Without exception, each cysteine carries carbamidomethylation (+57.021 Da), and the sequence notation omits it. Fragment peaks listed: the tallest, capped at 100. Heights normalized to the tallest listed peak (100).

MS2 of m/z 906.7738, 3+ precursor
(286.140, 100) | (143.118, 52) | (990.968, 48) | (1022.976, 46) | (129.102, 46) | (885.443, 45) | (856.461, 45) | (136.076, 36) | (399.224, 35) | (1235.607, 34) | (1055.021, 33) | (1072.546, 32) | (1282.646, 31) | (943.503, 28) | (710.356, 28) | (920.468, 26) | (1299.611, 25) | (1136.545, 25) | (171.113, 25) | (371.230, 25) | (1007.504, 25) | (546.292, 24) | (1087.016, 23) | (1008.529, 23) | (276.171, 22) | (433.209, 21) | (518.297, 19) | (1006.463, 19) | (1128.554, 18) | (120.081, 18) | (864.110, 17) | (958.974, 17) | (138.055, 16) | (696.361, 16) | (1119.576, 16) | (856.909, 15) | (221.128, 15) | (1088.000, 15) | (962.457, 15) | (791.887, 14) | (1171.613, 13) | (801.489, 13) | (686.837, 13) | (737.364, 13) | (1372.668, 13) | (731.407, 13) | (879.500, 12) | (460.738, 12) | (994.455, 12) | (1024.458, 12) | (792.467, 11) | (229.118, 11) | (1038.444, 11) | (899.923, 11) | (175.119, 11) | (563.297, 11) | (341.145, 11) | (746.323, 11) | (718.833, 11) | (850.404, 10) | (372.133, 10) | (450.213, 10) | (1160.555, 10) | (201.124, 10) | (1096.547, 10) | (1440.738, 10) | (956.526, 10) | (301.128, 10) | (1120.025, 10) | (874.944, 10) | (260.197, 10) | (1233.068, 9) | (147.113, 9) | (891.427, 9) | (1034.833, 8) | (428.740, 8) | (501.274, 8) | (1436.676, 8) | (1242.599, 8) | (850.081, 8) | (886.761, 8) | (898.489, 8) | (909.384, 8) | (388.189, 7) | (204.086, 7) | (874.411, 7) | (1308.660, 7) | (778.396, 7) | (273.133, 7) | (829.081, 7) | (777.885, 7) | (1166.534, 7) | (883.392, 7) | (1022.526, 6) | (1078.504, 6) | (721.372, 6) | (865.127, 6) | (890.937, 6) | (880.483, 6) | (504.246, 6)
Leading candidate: GIDLFKGPQYYHYESPM[Oxidation]ILAM[Oxidation]GR
Probability correct: 0.99
Close rivals: n/a
Calculated monoisotopic mass: 2717.2982 Da
Mass error: +0.5 ppm
Backbone bonds with an ion: 16 of 22
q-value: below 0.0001
Annotated peaks:
b3 286.140
a2 143.118
y17-CH4SO++ 990.968
y17++ 1022.976
parent-CH4SO+++ 885.443
Imm-Y 136.076
b4 399.224
y11-CH4SO 1235.607
y18-CH4SO++ 1055.021
y10-CH4SO 1072.546
b11 1282.646
y9-CH4SO 943.503
b12++ 710.356
y8 920.468
y11 1299.611
y10 1136.545
b2 171.113
a4 371.230
y9 1007.504
b5 546.292
y18++ 1087.016
internal-FK 276.171
a5 518.297
y19-CH4SO++ 1128.554
Imm-F 120.081
b10 1119.576
y16-CH4SO++ 962.457
b13++ 791.887
y12-CH4SO++ 686.837
y12-CH4SO 1372.668
b7 731.407
y8++ 460.738
y16++ 994.455
internal-ID 229.118
b15++ 899.923
y1 175.119
y5 563.297
y12++ 718.833
y4 450.213
y19++ 1160.555
internal-ID-CO 201.124
b9 956.526
internal-YH 301.128
y8-CH4SO++ 428.740
y12 1436.676
internal-YH-CO 273.133
b18++ 1078.504

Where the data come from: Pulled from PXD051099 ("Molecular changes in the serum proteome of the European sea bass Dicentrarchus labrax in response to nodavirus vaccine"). The sample analysed here came from Dicentrarchus labrax. Sample details: material: blood serum. Digested with trypsin. MS instrument: Orbitrap Exploris 480.